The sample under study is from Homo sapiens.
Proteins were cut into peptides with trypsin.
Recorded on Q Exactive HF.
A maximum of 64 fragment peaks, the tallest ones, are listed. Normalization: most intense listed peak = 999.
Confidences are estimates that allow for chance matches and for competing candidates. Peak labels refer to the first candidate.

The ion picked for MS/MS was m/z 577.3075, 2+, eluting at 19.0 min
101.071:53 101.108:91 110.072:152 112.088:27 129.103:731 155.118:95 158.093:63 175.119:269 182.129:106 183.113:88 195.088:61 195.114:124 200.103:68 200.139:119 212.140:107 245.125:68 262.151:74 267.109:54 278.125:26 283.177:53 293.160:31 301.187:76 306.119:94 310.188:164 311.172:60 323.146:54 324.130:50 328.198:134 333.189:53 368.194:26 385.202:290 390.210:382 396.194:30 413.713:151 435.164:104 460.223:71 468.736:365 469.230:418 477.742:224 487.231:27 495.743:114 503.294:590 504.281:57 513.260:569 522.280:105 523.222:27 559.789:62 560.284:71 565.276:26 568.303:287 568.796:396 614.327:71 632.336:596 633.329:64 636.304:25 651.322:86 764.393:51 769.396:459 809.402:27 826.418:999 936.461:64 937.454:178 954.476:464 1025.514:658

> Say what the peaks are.
mz,ion
175.119,y1+ +R
262.151,y2+ +S
333.189,y3+ +A
390.210,y4+ +G
503.294,y5+ +L
632.336,y6+ +E
769.396,y7+ +H
385.202,y7++
826.418,y8+ +G
413.713,y8++
954.476,y9+ +Q
477.742,y9++
1025.514,y10+ +A
513.260,y10++
200.139,b2+ +KA
328.198,b3+ +Q
522.280,b5+ +GH
651.322,b6+ +E
158.093,y1-NH3+
245.125,y2-NH3+
614.327,y6-H2O+
936.461,y9-H2O+
937.454,y9-NH3+
468.736,y9-H2O++
469.230,y9-NH3++
182.129,b2-H2O+
183.113,b2-NH3+
310.188,b3-H2O+
311.172,b3-NH3+
368.194,b4-NH3+
101.108,a1+
568.303,prec-H2O++
568.796,prec-NH3++
195.088,internal GH
200.103,internal AQ
267.109,internal HE
306.119,internal GHE-H2O
323.146,internal QGH
324.130,internal GHE
101.071,imm. Q
110.072,imm. H
112.088,imm. R-NH3

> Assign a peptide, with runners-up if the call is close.
KAQGHELGASR
Probability: 99%

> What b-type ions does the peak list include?
b2, b3, b5 and b6.